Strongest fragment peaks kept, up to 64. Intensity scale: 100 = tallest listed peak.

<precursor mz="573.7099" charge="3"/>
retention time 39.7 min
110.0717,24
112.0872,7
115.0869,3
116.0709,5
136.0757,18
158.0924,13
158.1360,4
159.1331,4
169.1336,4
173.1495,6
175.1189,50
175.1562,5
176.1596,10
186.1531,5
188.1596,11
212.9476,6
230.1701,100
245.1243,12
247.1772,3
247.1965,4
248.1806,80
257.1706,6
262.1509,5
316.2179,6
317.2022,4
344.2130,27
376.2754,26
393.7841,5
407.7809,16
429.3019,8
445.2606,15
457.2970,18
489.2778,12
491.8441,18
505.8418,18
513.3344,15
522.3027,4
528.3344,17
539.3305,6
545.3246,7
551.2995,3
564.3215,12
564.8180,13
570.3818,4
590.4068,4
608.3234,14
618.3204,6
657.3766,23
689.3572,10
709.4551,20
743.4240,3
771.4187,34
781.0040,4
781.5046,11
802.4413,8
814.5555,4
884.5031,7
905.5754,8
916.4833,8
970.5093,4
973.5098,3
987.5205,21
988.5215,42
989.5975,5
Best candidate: [TMT6plex]-NLK[TMT6plex]PVPVHK[TMT6plex] (0.99)
Calculated monoisotopic mass: 1718.1175 Da | Precursor error: -5.6 ppm | Matched intensity: 34% | Cleavages seen: 6 of 8 | Protein match: NADH:ubiquinone oxidoreductase subunit V3 (NDUFV3, A0A3Q2IDS9) | Position in protein: 478-486 | Protein's organism: Equus caballus | Neutral mass: 1718.108 Da
Identified fragments:
ion	m/z
imm H	110.0717
whole tag	230.1701
y2 2+	257.1706
a1	316.2179
b1	344.2130
y1	376.2754
b3 2+	407.7809
a2	429.3019
b2	457.2970
b5 2+	505.8418
y2	513.3344
y4	709.4551
b3	814.5555
y6	905.5754
Probably co-isolated: [TMT6plex]-NLAENISR [z=2] - y1 175.1189, y2 262.1509, y4 489.2778, b3 528.3344, y5 618.3204, b4 657.3766, y6 689.3572, b5 771.4187, y7 802.4413, b6 884.5031

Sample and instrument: The sample was prepared from Equus caballus. The study asks which molecular changes drive myofibrillar myopathy (MFM) in Warmblood horses. Gluteus medius biopsies from 5 MFM and 4 control Warmblood horses were profiled by TMT10 quantitative proteomics alongside a separate mRNA-seq dataset. The sample: strain: Warmblood; material: gluteus medius muscle; mixed groups: myofibrillar myopathy and control horses in one TMT10 set; extract: RIPA buffer protein extract, tryptic peptides. Cleaved with trypsin. The data come from Q Exactive HF.